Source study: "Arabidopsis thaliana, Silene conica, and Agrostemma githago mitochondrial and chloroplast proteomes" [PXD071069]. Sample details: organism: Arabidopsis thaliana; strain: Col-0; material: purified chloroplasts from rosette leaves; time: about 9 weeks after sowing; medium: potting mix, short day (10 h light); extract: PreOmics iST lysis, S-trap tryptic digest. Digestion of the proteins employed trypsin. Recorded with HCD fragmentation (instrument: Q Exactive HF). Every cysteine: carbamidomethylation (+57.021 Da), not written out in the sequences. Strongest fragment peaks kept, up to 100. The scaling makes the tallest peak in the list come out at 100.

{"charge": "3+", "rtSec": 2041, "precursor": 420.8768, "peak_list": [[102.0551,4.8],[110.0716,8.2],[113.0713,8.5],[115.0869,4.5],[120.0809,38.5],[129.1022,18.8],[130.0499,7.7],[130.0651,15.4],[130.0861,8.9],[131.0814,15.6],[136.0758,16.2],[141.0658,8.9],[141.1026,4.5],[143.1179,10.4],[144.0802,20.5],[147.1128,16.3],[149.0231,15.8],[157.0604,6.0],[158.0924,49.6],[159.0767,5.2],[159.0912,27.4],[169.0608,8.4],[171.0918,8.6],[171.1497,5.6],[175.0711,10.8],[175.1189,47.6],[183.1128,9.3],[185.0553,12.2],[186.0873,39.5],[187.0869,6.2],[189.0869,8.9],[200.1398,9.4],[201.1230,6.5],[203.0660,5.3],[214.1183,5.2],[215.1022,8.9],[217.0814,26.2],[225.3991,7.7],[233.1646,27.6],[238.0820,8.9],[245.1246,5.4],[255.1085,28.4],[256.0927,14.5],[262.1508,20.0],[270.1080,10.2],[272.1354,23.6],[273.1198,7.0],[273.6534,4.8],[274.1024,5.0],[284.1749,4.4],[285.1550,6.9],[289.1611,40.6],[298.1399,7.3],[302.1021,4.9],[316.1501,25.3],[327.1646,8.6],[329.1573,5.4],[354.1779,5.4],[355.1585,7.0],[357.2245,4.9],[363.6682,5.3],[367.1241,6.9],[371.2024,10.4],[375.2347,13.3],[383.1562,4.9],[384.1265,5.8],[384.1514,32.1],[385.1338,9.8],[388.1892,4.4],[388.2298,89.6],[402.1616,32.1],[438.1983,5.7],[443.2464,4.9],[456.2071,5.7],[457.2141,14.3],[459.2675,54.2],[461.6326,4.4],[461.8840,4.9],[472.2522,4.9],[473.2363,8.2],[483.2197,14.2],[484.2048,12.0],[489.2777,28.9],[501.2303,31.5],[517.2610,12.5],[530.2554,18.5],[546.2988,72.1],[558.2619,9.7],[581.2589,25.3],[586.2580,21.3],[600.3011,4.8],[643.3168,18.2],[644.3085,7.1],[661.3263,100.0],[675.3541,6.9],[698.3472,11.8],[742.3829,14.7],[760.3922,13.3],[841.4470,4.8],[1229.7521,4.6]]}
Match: NASEVVDSAVNR, high
Modified residues: none | Calculated monoisotopic mass: 1259.6106 Da | Precursor mass error: -1.6 ppm | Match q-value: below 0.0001 | Order taken from the database: N1-A2
Peak assignments: imm. E at 102.06 | internal AS-CO at 131.08 | internal AS-H2O at 141.07 | a2 at 158.09 | internal AS at 159.08 | b2-NH3 at 169.06 | internal DS-CO at 175.07 | y1 at 175.12 | internal DS-H2O at 185.06 | b2 at 186.09 | internal SE-CO at 189.09 | internal DS at 203.07 | internal VN at 214.12 | internal VD at 215.10 | internal SE at 217.08 | a3 at 245.12 | b3-H2O at 255.11 | b3-NH3 at 256.09 | y2-NH3 at 272.14 | b3 at 273.12 | y5++ at 273.65 | internal DSA at 274.10 | internal AVN at 285.16 | y2 at 289.16 | internal SEV-H2O at 298.14 | internal SEV at 316.15 | y3-NH3 at 371.20 | b4-H2O at 384.15 | b4-NH3 at 385.13 | y3 at 388.23 | b4 at 402.16 | y4 at 459.27 | a5 at 473.24 | b5-H2O at 483.22 | b5-NH3 at 484.20 | b5 at 501.23 | y5 at 546.30 | b6 at 600.30 | y6-H2O at 643.32 | y6 at 661.33 | y7-H2O at 742.38 | y7 at 760.39 | y8-H2O at 841.45